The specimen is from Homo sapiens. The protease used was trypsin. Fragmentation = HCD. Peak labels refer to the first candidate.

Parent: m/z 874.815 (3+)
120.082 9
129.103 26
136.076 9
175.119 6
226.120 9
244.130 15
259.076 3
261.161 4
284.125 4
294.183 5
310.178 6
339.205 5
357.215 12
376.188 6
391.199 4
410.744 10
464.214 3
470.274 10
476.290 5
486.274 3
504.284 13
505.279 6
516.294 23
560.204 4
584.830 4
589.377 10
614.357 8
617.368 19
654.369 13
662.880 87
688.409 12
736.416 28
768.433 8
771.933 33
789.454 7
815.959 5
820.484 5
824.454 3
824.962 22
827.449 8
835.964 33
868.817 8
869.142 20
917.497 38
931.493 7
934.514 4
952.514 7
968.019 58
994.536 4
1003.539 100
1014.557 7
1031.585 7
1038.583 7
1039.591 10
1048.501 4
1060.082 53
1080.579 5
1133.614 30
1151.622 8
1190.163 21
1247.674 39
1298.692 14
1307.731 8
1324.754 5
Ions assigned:
* 175.119 = y1
* 470.274 = y4
* 820.484 = y7
* 410.744 = y7²⁺
* 1031.585 = y9
* 516.294 = y9²⁺
* 614.357 = y11²⁺
* 1324.754 = y12
* 662.880 = y12²⁺
* 736.416 = y13²⁺
* 771.933 = y14²⁺
* 835.964 = y15²⁺
* 917.497 = y16²⁺
* 968.019 = y17²⁺
* 1003.539 = y18²⁺
* 1060.082 = y19²⁺
* 1133.614 = y20²⁺
* 1190.163 = y21²⁺
* 1247.674 = y22²⁺
* 244.130 = b2
* 357.215 = b3
* 504.284 = b4
* 617.368 = b5
* 688.409 = b6
* 789.454 = b7
* 952.514 = b8
* 1080.579 = b9
* 1151.622 = b10
* 1298.692 = b11
* 1014.557 = y9-NH3
* 1307.731 = y12-NH3
* 654.369 = y12-NH3²⁺
* 827.449 = y15-NH3²⁺
* 994.536 = y18-H2O²⁺
* 226.120 = b2-H2O
* 339.205 = b3-H2O
* 486.274 = b4-H2O
* 476.290 = a4
* 589.377 = a5
* 868.817 = p-H2O³⁺
* 869.142 = p-NH3³⁺
* 261.161 = internal LF
* 294.183 = internal PPV
* 376.188 = internal DLF
* 464.214 = internal ATYQ
* 505.279 = internal PPVPN
* 120.082 = imm. F
* 136.076 = imm. Y
Match: KDLFIATYQAFPPVPNPPRPPTR (99%)
Chemical formula: C124H188N32O31
Calculated monoisotopic mass: 2621.4118 Da
Share of listed intensity explained: 87%
Protein match: Beta-arrestin-2 (ARRB2, P32121)
Protein positions: 78-100
Protein's organism: Homo sapiens
Precursor neutral mass: 2621.423 Da
Stretches of unproven order: P13-V14, P15-N16, P17-R19, P20-T22